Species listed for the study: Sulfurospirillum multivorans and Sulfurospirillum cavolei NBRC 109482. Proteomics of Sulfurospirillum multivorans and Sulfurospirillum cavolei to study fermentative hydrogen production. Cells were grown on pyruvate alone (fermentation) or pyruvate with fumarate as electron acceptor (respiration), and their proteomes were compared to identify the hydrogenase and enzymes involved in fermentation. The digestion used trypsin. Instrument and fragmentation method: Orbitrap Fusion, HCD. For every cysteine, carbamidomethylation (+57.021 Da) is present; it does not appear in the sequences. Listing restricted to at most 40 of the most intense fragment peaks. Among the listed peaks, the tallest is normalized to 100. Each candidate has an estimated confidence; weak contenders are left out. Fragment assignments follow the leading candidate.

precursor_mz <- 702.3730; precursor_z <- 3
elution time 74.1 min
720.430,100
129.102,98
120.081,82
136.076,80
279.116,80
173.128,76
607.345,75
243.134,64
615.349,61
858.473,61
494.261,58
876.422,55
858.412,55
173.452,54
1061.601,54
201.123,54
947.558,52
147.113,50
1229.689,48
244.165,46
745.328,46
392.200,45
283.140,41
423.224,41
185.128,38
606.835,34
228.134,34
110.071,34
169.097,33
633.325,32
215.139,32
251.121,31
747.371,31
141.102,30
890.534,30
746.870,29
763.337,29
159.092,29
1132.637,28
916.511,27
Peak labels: 147.113 [y1 +K]; 423.224 [y3 +FE]; 494.261 [y4 +A]; 607.345 [y5 +L]; 720.430 [y6 +I]; 890.534 [y8 +GI]; 947.558 [y9 +G]; 1061.601 [y10 +N]; 1132.637 [y11 +A]; 1229.689 [y12 +P]; 615.349 [y12^2]; 763.337 [b10]; 876.422 [b11 +L]; 129.102 [y1-H2O]; 606.835 [y12-NH3^2]; 745.328 [b10-H2O]; 858.412 [b11-H2O]; 141.102 [int PA-CO]; 169.097 [int PA]; 185.128 [int AL]; 228.134 [int GGI]; 283.140 [int PAN]; 120.081 [Imm-F]
Candidates:
  GAGSGFTGGALPANGGIILAFEK 0.99
Mods: none; Formula: C95H149N25O29; Calculated mass: 2104.0953 Da; Precursor error: +0.9 ppm; Precursor neutral mass: 2104.097 Da